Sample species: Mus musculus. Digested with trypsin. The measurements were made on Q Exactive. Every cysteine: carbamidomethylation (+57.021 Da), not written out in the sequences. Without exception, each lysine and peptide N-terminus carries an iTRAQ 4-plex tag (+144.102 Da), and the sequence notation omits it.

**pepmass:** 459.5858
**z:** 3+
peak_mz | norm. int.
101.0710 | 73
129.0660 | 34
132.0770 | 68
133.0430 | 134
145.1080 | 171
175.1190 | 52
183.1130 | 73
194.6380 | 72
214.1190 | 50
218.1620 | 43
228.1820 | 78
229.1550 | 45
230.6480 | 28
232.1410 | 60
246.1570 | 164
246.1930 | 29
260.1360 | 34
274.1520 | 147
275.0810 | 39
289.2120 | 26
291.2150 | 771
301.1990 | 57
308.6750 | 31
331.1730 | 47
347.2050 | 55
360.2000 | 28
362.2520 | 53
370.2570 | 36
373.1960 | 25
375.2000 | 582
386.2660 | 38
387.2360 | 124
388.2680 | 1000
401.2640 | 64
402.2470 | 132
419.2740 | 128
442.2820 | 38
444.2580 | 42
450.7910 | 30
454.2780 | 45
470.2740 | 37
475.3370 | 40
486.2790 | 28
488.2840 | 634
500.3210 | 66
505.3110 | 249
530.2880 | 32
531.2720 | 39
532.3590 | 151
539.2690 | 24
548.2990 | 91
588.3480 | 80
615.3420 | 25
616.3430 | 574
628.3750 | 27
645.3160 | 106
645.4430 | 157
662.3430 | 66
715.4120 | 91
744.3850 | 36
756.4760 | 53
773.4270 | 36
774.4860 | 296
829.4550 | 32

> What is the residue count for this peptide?
It has 9 residues.

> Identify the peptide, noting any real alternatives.
1. TEIQVNCPK [0.99]

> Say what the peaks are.
291.2150 is y1, 388.2680 is y2, 194.6380 is y2++, 548.2990 is y3, 662.3430 is y4, 246.1570 is b1, 375.2000 is b2, 488.2840 is b3, 616.3430 is b4, 715.4120 is b5, 829.4550 is b6, 370.2570 is y2-H2O, 530.2880 is y3-H2O, 531.2720 is y3-NH3, 645.3160 is y4-NH3, 744.3850 is y5-NH3, 470.2740 is b3-H2O, 218.1620 is a1, 347.2050 is a2, 588.3480 is a4, 214.1190 is int VN, 275.0810 is int NC, 101.0710 is immonium Q, 133.0430 is immonium C(cam), 145.1080 is intact tag

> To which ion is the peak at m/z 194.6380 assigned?
Assignment for m/z 194.6380: y2++, i.e. the last 2 residues (PK), charge 2+.

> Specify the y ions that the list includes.
y1, y2, y3 and y4.

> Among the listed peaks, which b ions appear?
b1, b2, b3, b4, b5 and b6.

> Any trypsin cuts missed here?
Zero missed sites.